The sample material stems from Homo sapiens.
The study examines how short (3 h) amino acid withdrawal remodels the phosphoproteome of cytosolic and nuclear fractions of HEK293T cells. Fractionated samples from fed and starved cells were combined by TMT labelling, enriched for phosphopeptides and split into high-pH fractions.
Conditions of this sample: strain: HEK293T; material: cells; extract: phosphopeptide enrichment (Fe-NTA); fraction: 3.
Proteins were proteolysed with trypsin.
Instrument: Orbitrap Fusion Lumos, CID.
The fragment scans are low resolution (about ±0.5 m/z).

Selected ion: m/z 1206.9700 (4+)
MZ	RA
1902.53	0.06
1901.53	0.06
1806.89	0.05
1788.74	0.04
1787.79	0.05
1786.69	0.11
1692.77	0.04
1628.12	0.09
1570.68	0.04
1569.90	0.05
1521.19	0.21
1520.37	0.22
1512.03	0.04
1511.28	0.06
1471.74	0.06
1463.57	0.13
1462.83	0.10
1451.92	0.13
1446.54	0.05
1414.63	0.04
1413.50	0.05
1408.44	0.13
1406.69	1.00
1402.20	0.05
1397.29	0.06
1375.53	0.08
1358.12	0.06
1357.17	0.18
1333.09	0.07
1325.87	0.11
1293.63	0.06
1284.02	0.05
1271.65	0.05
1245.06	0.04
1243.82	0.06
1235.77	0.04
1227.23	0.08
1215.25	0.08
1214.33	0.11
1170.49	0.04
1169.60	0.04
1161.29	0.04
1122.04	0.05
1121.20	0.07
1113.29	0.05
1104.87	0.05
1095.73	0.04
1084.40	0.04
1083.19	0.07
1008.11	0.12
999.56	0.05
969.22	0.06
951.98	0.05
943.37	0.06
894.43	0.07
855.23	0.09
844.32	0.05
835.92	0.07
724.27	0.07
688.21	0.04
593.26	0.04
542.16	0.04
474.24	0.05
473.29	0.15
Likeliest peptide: [TMT6plex]-FSEMMNNMGGDEDVDLPEVDGADDDS[Phospho]QDS[Phospho]DDEK[TMT6plex]MPDLE (highly likely)
PTMs: a TMT 6/10/11-plex tag on the N-terminus, phosphorylation on S26, phosphorylation on S29 and a TMT 6/10/11-plex tag on K33
Formula: C183[13C]8H294N44[15N]2O87P2S4
Calculated mass: 4823.8563 Da
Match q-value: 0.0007
Protein match: Prostaglandin E synthase 3 (PTGES3, Q15185)
Neutral mass: 4823.851 Da
Annotated peaks: 1520.37 (y24 2+ or y25-H3PO4 2+) | 1357.17 (y22-H3PO4 2+ or y21 2+) | 473.29 (y4) | 1008.11 (b16 2+) | 1786.69 (b14) | 1214.33 (b8) | 1462.83 (y23 2+) | 855.23 (b5) | 1215.25 (b8 iso1) | 724.27 (b4) | 1083.19 (b7) | 943.37 (y6-H2O) | 1902.53 (b15 iso1) | 1901.53 (b15) | 969.22 (b6) | 1413.50 (y23-H3PO4 2+) | 474.24 (y4 iso1) | 1787.79 (b14 iso1) | 1170.49 (b19 2+) | 593.26 (b3)